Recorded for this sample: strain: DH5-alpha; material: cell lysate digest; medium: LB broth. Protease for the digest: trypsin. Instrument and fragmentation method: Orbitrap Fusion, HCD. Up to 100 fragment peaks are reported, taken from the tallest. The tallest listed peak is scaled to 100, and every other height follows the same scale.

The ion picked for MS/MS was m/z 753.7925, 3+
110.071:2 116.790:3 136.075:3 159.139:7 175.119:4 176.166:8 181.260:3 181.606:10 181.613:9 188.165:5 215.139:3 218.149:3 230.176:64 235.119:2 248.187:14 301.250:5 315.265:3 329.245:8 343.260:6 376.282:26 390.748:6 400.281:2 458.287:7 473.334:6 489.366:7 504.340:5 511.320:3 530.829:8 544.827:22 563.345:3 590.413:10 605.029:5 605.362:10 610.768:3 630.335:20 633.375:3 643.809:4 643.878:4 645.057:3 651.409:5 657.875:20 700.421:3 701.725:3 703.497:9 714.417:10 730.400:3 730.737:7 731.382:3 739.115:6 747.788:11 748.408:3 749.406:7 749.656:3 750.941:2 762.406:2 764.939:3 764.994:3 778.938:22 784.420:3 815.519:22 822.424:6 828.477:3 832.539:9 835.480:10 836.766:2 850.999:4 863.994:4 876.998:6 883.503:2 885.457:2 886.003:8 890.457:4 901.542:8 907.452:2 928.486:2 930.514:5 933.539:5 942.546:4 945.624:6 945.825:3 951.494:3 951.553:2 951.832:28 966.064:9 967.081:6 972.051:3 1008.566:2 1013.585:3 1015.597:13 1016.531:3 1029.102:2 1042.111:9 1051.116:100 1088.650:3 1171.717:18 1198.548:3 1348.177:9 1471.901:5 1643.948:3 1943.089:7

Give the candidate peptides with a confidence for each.
[TMT6plex]-VEGDTK[TMT6plex]PELELTLK[TMT6plex]
Conf.: secure

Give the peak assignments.
376.282: y1, 489.366: y2, 590.413: y3, 703.497: y4, 832.539: y5, 945.624: y6, 1171.717: y8, 764.994: y9(2+), 815.519: y10(2+), 901.542: y12(2+), 966.064: y13(2+), 329.245: b1, 458.287: b2, 630.335: b4, 731.382: b5, 1088.650: b6, 544.827: b6(2+), 657.875: b8(2+), 714.417: b9(2+), 778.938: b10(2+), 835.480: b11(2+), 886.003: b12(2+), 942.546: b13(2+), 876.998: b12-H2O(2+), 933.539: b13-H2O(2+), 301.250: a1, 747.788: p-H2O(3+)

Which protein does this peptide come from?
Small ribosomal subunit protein uS8 (rpsH, P0A7W9), residues 51 to 64.

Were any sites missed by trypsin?
No, none.